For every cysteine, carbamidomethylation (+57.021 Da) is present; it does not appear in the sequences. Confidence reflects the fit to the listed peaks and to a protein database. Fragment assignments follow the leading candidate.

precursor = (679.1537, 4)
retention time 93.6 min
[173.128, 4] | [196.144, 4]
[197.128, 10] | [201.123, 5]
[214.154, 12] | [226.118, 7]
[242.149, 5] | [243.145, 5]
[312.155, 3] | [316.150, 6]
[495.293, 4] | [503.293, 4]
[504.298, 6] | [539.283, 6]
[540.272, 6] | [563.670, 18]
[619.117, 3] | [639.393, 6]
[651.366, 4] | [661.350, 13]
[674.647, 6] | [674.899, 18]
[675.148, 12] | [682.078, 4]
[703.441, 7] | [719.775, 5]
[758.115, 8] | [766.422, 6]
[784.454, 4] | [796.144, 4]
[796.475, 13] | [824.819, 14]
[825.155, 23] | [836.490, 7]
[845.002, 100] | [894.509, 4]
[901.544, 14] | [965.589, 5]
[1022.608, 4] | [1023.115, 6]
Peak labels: 503.293 = y4, 639.393 = y11²⁺, 703.441 = y12²⁺ +K, 796.475 = y14²⁺ +GE, 845.002 = y15²⁺ +P, 563.670 = y15³⁺, 901.544 = y16²⁺ +L, 965.589 = y17²⁺ +K, 1022.608 = y18²⁺ +N, 682.078 = y18³⁺, 719.775 = y19³⁺ +I, 758.115 = y20³⁺ +D, 824.819 = y22³⁺ +SL, 242.149 = b2 +QL, 243.145 = y4-H2O²⁺, 836.490 = y15-NH3²⁺, 312.155 = b3-NH3, 539.283 = b5-H2O, 540.272 = b5-NH3, 894.509 = b8-H2O, 504.298 = b9-H2O²⁺, 214.154 = a2, 674.647 = precursor-H2O⁴⁺, 674.899 = precursor-NH3⁴⁺, 173.128 = int(LS-CO), 201.123 = int(LS), 316.150 = int(SLD), 675.148 = precursor-NH3⁴⁺ isotope, 825.155 = y22³⁺ isotope, 1023.115 = y18²⁺ isotope
Peptide matches:
1) QLSLDINKLPGEKLGRVVHIIQSR - strong
Mods: none
Elemental formula: C120H209N37O34
Monoisotopic mass: 2712.5763 Da
Error: +3.5 ppm
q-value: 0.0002
Protein match: Bromodomain-containing protein 4 (BRD4, O60885)
Species: Homo sapiens
Precursor neutral mass: 2712.586 Da
Residues whose order the peaks leave open: Q1-L2, S3-L4, G11-E12, L14-I20, I21-R24

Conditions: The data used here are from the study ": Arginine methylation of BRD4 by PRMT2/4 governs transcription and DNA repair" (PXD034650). Source organism: Homo sapiens. Experimental condition: strain: HEK293T; material: Myc-BRD4 immunoprecipitate gel band; genotype: overexpression of Myc-BRD4. The enzyme used for digestion was trypsin. The spectra come from Orbitrap Fusion Lumos, and fragmentation was by HCD.